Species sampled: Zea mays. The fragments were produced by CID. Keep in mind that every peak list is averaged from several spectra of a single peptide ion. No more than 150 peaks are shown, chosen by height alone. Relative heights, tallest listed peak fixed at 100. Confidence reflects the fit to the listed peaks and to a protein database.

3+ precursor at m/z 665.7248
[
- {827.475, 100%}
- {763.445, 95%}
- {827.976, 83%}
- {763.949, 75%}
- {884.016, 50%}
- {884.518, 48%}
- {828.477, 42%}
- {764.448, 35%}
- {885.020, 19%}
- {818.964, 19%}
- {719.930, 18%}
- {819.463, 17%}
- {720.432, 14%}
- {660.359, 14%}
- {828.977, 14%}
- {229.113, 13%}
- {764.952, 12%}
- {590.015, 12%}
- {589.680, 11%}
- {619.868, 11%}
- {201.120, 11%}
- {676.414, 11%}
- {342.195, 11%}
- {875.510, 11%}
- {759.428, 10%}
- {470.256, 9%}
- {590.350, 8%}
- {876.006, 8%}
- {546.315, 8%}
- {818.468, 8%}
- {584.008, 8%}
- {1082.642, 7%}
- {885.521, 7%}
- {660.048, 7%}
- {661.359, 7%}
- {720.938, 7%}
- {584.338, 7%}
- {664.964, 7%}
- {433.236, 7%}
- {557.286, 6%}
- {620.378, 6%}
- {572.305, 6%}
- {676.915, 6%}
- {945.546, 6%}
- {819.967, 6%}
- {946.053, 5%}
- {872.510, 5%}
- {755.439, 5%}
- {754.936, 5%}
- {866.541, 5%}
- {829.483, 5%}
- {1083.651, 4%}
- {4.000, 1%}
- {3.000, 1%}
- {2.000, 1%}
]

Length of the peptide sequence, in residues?
The peptide has 18 residues.

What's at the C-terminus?
Lysine, symbol K.

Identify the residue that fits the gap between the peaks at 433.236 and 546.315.
Here the gap is 113.079, a match for leucine or isoleucine (L/I) with its residue mass of 113.084.

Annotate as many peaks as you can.
433.236: y4
546.315: y5
660.359: y6
759.428: y7
872.510: y8
1082.642: y10
619.868: y11++
676.414: y12++
719.930: y13++
763.445: y14++
827.475: y15++
884.016: y16++
589.680: y16+++
229.113: b2
342.195: b3
470.256: b4
557.286: b5
754.936: y14-NH3++
818.468: y15-H2O++
818.964: y15-NH3++
875.510: y16-NH3++
201.120: a2
660.048: p-NH3+++
590.015: y16+++ iso1
590.350: y16+++ iso2
620.378: y11++ iso1
661.359: y6 iso1
676.915: y12++ iso1
720.432: y13++ iso1
720.938: y13++ iso2
755.439: y14-NH3++ iso1
763.949: y14++ iso1
764.448: y14++ iso2
764.952: y14++ iso3
819.463: y15-NH3++ iso1
819.967: y15-NH3++ iso2
827.976: y15++ iso1
828.477: y15++ iso2
828.977: y15++ iso3
876.006: y16-NH3++ iso1
884.518: y16++ iso1
885.020: y16++ iso2
885.521: y16++ iso3
1083.651: y10 iso1

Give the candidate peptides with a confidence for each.
DLLQSSLRPILVNLANTK 99%